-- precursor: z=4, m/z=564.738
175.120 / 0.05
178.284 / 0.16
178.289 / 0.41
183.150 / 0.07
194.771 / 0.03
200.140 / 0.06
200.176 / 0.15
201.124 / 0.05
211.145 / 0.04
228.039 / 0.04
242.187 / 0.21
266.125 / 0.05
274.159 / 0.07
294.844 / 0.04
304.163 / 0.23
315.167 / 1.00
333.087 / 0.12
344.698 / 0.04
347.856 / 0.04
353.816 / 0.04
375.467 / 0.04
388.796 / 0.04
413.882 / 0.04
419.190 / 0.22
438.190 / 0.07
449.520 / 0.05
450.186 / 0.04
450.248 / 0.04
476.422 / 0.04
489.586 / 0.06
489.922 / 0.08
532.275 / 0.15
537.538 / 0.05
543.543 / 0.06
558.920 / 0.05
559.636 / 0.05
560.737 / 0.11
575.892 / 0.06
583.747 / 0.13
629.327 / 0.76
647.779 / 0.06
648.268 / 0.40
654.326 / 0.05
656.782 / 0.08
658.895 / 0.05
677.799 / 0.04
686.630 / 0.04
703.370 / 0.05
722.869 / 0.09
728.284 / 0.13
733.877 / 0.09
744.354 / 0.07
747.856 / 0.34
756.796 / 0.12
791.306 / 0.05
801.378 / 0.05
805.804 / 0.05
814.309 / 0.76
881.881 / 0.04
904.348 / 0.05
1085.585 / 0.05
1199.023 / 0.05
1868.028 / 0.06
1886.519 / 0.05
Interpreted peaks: 175.120 = y1; 183.150 = internal-PI-CO; 201.124 = internal-IS; 211.145 = internal-PI; 266.125 = b2; 304.163 = y2; 315.167 = y5++; 333.087 = internal-C(cam)GD; 419.190 = y3; 450.248 = b4; 532.275 = y4; 583.747 = b10++; 629.327 = y5; 648.268 = b11++; 728.284 = b12++; 744.354 = y6; 756.796 = b13++; 801.378 = y7; 814.309 = b14++
Possible identities:
- HQAISATHC(cam)C(cam)EC(cam)GDPIDER (99%)
Modified residues: carbamidomethylation on C9, carbamidomethylation on C10 and carbamidomethylation on C12; Chemical formula: C88H138N30O34S3; Intensity explained: 57%; Backbone bonds with an ion: 11 of 18; Peptide ends: one end was not made by the enzyme; Order not shown by the fragments: H1-Q2, A3-I4, S5-C10

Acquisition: The sample is from Escherichia coli. Experimental condition: fraction: peptide SEC fraction 10. The digestion used trypsin. MS/MS on Orbitrap Fusion Lumos, fragmentation by HCD.